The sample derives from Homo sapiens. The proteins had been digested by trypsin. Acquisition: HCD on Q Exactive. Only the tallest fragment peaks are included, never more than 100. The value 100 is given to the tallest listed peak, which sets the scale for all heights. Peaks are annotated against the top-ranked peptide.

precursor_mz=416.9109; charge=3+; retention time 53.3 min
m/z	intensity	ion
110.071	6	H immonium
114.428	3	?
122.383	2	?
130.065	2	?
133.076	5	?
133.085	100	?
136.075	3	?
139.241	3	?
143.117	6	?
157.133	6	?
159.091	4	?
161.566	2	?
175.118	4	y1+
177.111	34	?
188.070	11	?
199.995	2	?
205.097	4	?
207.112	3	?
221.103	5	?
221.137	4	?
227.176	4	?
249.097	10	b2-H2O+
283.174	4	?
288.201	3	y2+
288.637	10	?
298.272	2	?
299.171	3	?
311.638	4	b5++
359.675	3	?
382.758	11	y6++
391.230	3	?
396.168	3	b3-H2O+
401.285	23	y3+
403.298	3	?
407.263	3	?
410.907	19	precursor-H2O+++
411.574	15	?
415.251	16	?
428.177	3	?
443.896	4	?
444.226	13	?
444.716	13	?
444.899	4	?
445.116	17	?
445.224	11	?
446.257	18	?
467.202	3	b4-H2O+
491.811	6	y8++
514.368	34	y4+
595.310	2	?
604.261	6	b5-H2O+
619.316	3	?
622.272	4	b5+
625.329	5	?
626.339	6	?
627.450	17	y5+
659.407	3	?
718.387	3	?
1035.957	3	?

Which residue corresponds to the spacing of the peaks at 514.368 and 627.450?
The separation is 113.082, consistent with leucine or isoleucine (L/I) at residue mass 113.084.

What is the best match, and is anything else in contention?
EHFAHLLILR, almost certain, 99%

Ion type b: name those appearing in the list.
b5.

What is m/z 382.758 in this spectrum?
For m/z 382.758, the assignment is y6++: the last 6 residues (HLLILR), charge 2+.

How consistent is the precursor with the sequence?
Since the calculated m/z is 416.9119, the error works out to -2.4 ppm.

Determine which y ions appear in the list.
y1, y2, y3, y4, y5, y6 and y8.